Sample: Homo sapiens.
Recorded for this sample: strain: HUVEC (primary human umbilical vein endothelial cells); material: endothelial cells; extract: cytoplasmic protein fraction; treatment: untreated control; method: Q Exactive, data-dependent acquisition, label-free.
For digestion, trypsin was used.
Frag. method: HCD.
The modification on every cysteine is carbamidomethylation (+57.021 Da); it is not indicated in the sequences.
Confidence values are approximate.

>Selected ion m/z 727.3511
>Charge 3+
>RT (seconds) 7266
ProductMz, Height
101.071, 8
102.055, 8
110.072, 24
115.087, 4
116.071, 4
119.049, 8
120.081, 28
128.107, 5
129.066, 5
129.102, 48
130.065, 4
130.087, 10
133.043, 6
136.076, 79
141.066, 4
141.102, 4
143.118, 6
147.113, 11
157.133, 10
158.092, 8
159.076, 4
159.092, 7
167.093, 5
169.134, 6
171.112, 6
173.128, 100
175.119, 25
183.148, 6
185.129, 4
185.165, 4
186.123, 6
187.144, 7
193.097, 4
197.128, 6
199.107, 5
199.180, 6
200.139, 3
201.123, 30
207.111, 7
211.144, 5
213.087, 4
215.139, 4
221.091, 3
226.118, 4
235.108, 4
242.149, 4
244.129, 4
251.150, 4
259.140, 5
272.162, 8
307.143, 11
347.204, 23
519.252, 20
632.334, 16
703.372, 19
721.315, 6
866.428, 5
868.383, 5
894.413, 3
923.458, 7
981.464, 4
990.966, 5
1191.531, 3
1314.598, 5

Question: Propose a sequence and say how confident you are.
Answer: SLAYLRTECYGYALGDATR
Probability correct: 99%
Close rivals: -

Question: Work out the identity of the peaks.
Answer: 173.128 -> a2; 136.076 -> immonium Y; 201.123 -> b2; 175.119 -> y1; 347.204 -> y3; 519.252 -> y5; 703.372 -> y7; 632.334 -> y6; 157.133 -> int. LA-CO; 102.055 -> immonium E; 272.162 -> b3; 158.092 -> y1-NH3; 207.111 -> int. AY-CO; 923.458 -> y9; 143.118 -> int. LG-CO; 133.043 -> immonium C(cam); 171.112 -> int. LG; 259.140 -> y2-NH3; 866.428 -> y8; 193.097 -> int. YG-CO; 235.108 -> int. AY; 185.129 -> int. LA; 981.464 -> y17-H2O 2+; 242.149 -> int. ALG; 221.091 -> int. YG

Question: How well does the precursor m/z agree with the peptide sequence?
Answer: Against the calculated m/z of 727.3529, the error is -2.4 ppm.

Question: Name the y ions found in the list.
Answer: y1, y3, y5, y6, y7, y8 and y9.